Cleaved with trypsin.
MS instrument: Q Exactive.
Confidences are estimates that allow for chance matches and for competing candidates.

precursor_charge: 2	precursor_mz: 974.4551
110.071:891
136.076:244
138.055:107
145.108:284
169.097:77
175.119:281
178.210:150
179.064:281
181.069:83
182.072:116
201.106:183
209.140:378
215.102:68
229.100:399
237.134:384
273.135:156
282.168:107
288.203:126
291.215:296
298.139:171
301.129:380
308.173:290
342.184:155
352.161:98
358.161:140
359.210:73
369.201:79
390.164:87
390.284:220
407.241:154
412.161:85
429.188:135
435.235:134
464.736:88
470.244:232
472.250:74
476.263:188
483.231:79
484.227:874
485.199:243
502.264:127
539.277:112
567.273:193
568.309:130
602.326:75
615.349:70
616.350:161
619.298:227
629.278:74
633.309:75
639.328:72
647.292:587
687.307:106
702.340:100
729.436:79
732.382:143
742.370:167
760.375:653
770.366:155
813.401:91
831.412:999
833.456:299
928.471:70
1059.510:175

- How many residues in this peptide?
  15 amino acid residues.

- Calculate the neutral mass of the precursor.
  Neutral mass = 2 × (m/z − 1.00728) = 1946.896 Da.

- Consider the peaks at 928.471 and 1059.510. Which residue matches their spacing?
  Delta = 131.039; match: methionine (M) (residue mass 131.040).

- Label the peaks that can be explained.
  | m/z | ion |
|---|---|
| 831.412 | b6 |
| 110.071 | immonium H |
| 484.227 | b3 |
| 760.375 | b5 |
| 647.292 | b4 |
| 145.108 | tag ion |
| 136.076 | immonium Y |
| 485.199 | y4 |
| 470.244 | PMIQ internal |
| 619.298 | a4 |
| 1059.510 | b8 |
| 742.370 | b5-H2O |
| 342.184 | PMI internal |
| 770.366 | PMIQYH internal |
| 732.382 | a5 |
| 429.188 | QYH internal |
| 282.168 | b1 |
| 352.161 | HVD internal |
| 813.401 | b6-H2O |
| 464.736 | b7^2 |
| 369.201 | b2 |
| 633.309 | PMIQY internal |
| 629.278 | b4-H2O |
| 928.471 | b7 |

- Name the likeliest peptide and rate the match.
    [+144.1021]-HSDYLAPMIQYHVDD (0.99)